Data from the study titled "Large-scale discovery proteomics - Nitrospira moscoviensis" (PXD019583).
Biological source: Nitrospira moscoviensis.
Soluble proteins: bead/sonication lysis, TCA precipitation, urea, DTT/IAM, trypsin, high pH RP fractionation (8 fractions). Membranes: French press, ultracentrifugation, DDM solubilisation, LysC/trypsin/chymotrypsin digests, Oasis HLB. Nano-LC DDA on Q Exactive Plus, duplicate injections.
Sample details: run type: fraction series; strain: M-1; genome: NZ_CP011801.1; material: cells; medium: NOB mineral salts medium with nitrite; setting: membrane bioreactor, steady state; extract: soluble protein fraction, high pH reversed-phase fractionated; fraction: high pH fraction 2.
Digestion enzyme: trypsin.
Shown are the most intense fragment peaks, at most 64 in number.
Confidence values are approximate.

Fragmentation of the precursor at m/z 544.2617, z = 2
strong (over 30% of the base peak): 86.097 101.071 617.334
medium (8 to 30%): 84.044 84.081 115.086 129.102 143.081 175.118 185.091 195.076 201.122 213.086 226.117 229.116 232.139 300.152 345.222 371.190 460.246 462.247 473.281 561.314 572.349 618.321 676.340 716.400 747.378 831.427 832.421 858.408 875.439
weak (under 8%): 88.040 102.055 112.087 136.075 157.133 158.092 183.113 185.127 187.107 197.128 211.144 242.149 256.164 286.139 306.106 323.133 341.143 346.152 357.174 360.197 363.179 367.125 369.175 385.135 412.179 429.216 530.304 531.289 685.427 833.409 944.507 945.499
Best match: DPQADVVMGR - high, 99%
Monoisotopic mass: 1086.5128 Da
Mass error: -3.6 ppm
Intensity explained: 34%
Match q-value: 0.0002
Organism: Nitrospira moscoviensis
Explained peaks:
ion	m/z
imm. Q-NH3	84.044
a1	88.040
imm. Q	101.071
imm. R-NH3	112.087
y1-NH3	158.092
y1	175.118
a2	185.091
b2-H2O	195.076
b2	213.086
y2	232.139
ADV internal	286.139
b3-H2O	323.133
b3	341.143
y3-NH3	346.152
y3	363.179
b4	412.179
y8-H2O^2	429.216
y4	462.247
y5	561.314
y6	676.340
y7	747.378
y8-NH3	858.408
y8	875.439